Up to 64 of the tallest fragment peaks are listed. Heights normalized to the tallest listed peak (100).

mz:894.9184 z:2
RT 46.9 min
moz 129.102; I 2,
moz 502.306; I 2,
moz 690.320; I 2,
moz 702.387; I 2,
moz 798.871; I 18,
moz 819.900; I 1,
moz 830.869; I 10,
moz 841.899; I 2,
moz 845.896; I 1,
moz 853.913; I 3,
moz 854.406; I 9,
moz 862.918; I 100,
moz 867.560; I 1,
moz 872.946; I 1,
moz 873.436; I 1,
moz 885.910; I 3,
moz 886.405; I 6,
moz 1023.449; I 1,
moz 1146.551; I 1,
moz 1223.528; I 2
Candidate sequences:
- [-17.0265]-QVM[+15.9949]REWEEAERQAK, 60%
Marked peaks: y1-H2O at 129.102 | y4 at 502.306 | y6 at 702.387 | p-CH4SO²⁺ at 862.918 | p-H2O²⁺ at 885.910 | p-NH3²⁺ at 886.405 | b8-CH4SO at 1023.449 | y9 at 1146.551 | b10-CH4SO at 1223.528

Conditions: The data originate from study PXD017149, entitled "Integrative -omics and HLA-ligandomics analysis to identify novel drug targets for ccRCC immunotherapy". This sample is of Homo sapiens origin. The sample: material: tumor tissue; clinical group: clear cell renal cell carcinoma; extract: HLA class II peptides (Tü39 and L243 immunoprecipitation). The peptides were measured without protease digestion. Mass spectrometer: LTQ Orbitrap. Fragmentation method: HCD.